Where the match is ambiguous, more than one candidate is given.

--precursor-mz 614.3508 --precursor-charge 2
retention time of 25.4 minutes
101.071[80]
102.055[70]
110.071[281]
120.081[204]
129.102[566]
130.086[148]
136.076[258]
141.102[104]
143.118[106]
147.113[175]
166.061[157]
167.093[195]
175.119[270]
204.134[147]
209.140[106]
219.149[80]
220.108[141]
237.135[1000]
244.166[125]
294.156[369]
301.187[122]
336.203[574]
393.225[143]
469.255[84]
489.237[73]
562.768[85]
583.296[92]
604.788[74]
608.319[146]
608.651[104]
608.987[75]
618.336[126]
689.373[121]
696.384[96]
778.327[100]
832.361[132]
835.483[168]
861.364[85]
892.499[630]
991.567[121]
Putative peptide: VHVPVIGGH[Carbamidomethyl]AGK
How sure: 70%
Peak annotations: 237.135 (b2), 892.499 (y9), 336.203 (b3), 129.102 (y1-H2O), 110.071 (immonium H), 147.113 (y1), 130.086 (y1-NH3), 204.134 (y2), 618.336 (internal-PVIGGH[Carbamidomethyl]), 991.567 (y10), 209.140 (a2), 696.384 (y7), 583.296 (y6), 469.255 (y4)

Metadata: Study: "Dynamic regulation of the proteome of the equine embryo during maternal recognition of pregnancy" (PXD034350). Species: Equus caballus. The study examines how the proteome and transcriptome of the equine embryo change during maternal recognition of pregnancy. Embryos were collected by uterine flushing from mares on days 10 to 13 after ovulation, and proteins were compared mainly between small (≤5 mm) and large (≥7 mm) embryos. Sample details: material: embryo (conceptus). Peptides were generated by digestion with trypsin. Instrument used: Q Exactive HF. Fragmentation used: HCD.